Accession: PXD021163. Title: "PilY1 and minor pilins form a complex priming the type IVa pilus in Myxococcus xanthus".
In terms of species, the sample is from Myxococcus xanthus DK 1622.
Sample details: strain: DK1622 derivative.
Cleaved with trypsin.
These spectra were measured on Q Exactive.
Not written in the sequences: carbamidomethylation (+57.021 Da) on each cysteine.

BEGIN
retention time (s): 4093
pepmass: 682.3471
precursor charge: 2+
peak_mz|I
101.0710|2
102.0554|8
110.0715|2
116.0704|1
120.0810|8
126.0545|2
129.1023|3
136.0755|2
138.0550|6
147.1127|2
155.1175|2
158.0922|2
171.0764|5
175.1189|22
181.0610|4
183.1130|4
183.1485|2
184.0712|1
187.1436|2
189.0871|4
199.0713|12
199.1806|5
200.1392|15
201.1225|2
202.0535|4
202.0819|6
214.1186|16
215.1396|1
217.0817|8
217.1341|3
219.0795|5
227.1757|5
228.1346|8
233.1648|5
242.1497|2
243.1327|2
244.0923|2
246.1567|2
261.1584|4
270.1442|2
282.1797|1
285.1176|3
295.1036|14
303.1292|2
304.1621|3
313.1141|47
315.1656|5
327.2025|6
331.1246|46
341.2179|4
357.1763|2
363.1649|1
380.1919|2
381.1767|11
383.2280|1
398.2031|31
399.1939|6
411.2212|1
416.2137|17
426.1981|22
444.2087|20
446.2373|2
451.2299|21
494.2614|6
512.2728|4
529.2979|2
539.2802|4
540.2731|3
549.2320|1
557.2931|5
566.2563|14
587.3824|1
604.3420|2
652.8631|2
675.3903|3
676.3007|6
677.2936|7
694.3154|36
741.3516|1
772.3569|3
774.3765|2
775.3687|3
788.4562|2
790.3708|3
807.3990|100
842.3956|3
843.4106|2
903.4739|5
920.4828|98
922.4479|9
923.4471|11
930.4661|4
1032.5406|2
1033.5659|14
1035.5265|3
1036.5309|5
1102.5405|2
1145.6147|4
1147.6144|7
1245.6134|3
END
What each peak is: 175.1189: y1, 304.1621: y2, 451.2299: y3, 566.2563: y4, 694.3154: y5, 807.3990: y6, 920.4828: y7, 1033.5659: y8, 1147.6144: y9, 217.0817: b2, 331.1246: b3, 444.2087: b4, 557.2931: b5, 158.0922: y1-NH3, 549.2320: y4-NH3, 676.3007: y5-H2O, 677.2936: y5-NH3, 790.3708: y6-NH3, 199.0713: b2-H2O, 313.1141: b3-H2O, 426.1981: b4-H2O, 539.2802: b5-H2O, 102.0554: a1, 189.0871: a2, 303.1292: a3, 416.2137: a4, 529.2979: a5, 184.0712: internal SN-H2O, 199.1806: internal II-CO, 200.1392: internal NI-CO, 202.0819: internal SN, 227.1757: internal II, 228.1346: internal NI, 242.1497: internal LQ, 244.0923: internal QD, 315.1656: internal SNI, 341.2179: internal NII, 357.1763: internal LQD, 101.0710: imm Q, 120.0810: imm F
Likeliest peptide: ESNIILQDFER
Reliability: 99%
Modified residues: none; Elemental formula: C59H94N16O21; Error: +1.2 ppm; Share of listed intensity explained: 70%; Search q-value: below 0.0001; Source protein: Tetratricopeptide repeat protein (MXAN_2541, Q1D9B3); Location: 452-462; Protein's organism: Myxococcus xanthus; Stretches of unproven order: E1-S2